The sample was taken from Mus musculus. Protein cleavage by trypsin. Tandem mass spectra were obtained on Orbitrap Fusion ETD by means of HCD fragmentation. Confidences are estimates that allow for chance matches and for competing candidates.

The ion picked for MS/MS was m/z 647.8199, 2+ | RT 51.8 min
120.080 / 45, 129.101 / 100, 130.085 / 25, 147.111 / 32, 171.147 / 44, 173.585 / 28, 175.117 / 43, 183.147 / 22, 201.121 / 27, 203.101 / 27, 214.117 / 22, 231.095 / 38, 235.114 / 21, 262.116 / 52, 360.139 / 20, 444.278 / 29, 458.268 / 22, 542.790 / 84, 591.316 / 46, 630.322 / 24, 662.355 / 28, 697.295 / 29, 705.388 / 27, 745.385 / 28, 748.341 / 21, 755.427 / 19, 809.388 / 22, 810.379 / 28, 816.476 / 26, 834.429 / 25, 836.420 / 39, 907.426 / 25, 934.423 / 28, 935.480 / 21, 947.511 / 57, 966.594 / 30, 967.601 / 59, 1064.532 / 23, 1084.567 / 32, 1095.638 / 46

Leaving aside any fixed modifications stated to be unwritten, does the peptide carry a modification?
No.

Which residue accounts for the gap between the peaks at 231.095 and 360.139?
A difference of 129.044 is observed; it matches glutamate (E), residue mass 129.043.

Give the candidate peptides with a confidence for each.
TEEVMFNPSLK - high, 99%

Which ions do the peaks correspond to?
y1-H2O 129.10
immonium F 120.08
y7 836.42
b2 231.10
y1 147.11
y4 444.28
a2 203.10
y6 705.39
y1-NH3 130.09
y9 1064.53
b3 360.14

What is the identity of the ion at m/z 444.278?
You are looking at y4 at m/z 444.278, which corresponds to the last 4 residues (PSLK), charge 1+.

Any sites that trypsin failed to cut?
None were missed.